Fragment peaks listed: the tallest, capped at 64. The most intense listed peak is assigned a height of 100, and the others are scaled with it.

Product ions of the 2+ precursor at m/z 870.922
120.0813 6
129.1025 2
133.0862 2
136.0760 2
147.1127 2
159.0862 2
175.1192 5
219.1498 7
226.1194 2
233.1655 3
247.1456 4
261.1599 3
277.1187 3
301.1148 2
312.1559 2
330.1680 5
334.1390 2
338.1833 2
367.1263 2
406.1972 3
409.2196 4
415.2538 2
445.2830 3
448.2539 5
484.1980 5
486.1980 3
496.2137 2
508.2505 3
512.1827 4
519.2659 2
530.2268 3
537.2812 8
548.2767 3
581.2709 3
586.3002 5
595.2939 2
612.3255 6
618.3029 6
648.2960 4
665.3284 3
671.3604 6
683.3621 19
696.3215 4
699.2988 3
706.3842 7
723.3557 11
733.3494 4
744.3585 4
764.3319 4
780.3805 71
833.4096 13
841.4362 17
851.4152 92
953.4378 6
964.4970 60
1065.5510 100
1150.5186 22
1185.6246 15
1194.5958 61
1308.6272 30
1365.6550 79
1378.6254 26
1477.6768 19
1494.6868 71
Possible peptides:
1. VFEGNETLAGWQAYR	confident
Modifications: none | Monoisotopic mass: 1739.8267 Da | Explained intensity: 73% | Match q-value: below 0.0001 | Protein's organism: Toxoplasma gondii | Stretches of unproven order: V1-F2
Fragment assignments:
175.12  y1 +R
338.18  y2 +Y
409.22  y3 +A
537.28  y4 +Q
723.36  y5 +W
780.38  y6 +G
851.42  y7 +A
964.50  y8 +L
1065.55  y9 +T
1194.60  y10 +E
1308.63  y11 +N
1365.66  y12 +G
1494.69  y13 +E
247.15  b2 +VF
519.27  y4-H2O
1477.68  y13-NH3
530.23  b5-NH3
219.15  a2
277.12  internal FE
301.11  internal EGN
334.14  internal FEG
120.08  imm. F
136.08  imm. Y

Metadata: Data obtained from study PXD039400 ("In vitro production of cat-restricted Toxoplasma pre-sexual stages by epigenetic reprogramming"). Organisms in this study: Homo sapiens and Toxoplasma gondii RH. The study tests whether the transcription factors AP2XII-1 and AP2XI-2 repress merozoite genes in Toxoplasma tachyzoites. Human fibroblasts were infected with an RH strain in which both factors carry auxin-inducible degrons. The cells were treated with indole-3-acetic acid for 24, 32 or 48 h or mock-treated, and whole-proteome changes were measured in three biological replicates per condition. Sample conditions: strain: RH AP2XII-1 mAID / AP2XI-2 mAID; material: infected human foreskin fibroblast cells; genotype: AP2XII-1 and AP2XI-2 conditional double knockdown (auxin-inducible degron); treatment: indole-3-acetic acid (AP2 depletion); time: 48 h; medium: DMEM with 10% fetal bovine serum. Protease used: trypsin. Instrument | Q Exactive HF.